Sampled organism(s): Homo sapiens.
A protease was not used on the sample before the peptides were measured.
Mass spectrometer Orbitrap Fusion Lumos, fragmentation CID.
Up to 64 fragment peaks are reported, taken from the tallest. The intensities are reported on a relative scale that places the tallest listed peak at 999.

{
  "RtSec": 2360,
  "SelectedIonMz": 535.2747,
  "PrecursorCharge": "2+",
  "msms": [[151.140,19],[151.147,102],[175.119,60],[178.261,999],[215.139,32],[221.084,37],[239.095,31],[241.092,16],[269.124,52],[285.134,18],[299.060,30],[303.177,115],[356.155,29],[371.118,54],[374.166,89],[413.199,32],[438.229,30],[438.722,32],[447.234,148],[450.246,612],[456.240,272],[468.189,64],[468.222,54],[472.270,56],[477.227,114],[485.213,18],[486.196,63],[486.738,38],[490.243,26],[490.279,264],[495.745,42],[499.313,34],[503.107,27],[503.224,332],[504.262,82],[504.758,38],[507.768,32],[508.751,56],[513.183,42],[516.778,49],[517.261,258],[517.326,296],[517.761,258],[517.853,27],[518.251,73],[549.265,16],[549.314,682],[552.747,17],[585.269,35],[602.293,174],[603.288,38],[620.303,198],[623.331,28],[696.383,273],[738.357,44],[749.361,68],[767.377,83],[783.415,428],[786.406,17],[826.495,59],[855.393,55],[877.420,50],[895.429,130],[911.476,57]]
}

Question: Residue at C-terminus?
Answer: R, that is, arginine.

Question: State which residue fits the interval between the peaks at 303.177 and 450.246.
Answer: Observed difference: 147.069. Matching residue: phenylalanine (F). Residue mass: 147.068.

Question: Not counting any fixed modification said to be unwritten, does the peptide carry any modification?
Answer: No.

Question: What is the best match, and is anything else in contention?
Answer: GTQSFVFQR
Conf.: 0.99
Next best: none close

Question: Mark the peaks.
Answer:
* 175.12 = y1
* 269.12 = b3-H2O
* 303.18 = y2
* 356.16 = b4-H2O
* 374.17 = b4
* 447.23 = y7-H2O++
* 450.25 = y3
* 456.24 = y7++
* 503.22 = b5-H2O
* 549.31 = y4
* 602.29 = b6-H2O
* 620.30 = b6
* 696.38 = y5
* 749.36 = b7-H2O
* 767.38 = b7
* 783.42 = y6
* 877.42 = b8-H2O
* 895.43 = b8
* 911.48 = y7

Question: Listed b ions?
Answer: b4, b6, b7 and b8.

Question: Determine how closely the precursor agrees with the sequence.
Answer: The error is -0.4 ppm, given a calculated m/z of 535.2749.